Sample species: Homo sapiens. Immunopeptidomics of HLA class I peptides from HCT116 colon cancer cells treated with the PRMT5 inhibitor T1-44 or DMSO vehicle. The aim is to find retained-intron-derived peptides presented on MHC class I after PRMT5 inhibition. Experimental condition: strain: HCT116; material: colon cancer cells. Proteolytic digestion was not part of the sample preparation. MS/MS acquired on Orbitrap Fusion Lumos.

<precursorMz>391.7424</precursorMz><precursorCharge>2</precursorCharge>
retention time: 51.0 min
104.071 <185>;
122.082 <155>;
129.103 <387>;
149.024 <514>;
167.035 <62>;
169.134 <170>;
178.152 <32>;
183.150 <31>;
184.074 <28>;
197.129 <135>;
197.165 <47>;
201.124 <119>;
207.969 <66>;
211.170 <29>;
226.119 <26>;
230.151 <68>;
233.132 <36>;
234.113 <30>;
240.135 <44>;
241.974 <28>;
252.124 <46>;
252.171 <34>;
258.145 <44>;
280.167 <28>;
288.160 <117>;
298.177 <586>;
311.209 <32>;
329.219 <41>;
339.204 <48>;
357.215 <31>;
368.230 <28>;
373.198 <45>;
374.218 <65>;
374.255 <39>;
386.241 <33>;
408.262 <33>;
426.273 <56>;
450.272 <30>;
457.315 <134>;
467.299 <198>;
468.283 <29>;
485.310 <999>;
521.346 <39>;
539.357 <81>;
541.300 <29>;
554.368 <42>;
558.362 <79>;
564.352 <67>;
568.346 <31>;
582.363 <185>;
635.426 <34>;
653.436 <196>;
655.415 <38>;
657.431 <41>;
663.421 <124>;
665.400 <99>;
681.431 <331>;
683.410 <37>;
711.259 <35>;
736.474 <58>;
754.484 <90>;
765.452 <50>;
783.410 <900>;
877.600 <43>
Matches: no peptide assigned